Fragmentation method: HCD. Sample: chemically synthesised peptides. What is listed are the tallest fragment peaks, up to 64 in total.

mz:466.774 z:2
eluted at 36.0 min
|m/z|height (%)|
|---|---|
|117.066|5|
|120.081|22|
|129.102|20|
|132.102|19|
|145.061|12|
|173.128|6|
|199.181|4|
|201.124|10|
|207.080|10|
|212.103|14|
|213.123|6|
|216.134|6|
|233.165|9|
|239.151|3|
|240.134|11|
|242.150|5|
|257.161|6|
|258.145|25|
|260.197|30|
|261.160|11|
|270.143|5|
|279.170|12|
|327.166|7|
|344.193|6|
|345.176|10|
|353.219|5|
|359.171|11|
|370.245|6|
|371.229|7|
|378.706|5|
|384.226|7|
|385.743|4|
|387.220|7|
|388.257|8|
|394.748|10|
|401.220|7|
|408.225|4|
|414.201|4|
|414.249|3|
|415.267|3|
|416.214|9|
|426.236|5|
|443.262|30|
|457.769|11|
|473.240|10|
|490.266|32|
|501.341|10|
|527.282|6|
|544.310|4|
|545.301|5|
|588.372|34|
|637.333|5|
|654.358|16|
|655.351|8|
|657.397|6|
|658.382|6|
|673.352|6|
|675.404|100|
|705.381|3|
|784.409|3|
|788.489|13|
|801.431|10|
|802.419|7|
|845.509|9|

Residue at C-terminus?
Leucine or isoleucine, written L/I.

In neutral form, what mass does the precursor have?
(m/z − 1.00728) × 2 = 931.533 Da.

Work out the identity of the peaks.
132.102: y1 +L
260.197: y2 +K
388.257: y3 +Q
501.341: y4 +L
588.372: y5 +S
675.404: y6 +S
788.489: y7 +L
394.748: y7(2+)
845.509: y8 +G
145.061: b2 +SG
258.145: b3 +L
345.176: b4 +S
673.352: b7 +SLQ
370.245: y3-H2O
371.229: y3-NH3
657.397: y6-H2O
658.382: y6-NH3
385.743: y7-H2O(2+)
414.249: y8-H2O(2+)
240.134: b3-H2O
327.166: b4-H2O
414.201: b5-H2O
527.282: b6-H2O
117.066: a2
457.769: p-H2O(2+)
173.128: LS-CO internal
201.124: LS internal
242.150: LQ internal
257.161: QK internal
416.214: SSLQ internal

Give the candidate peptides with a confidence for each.
SGLSSLQKL
How sure: almost certain
Not ruled out: none in contention

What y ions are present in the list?
y1, y2, y3, y4, y5, y6, y7 and y8.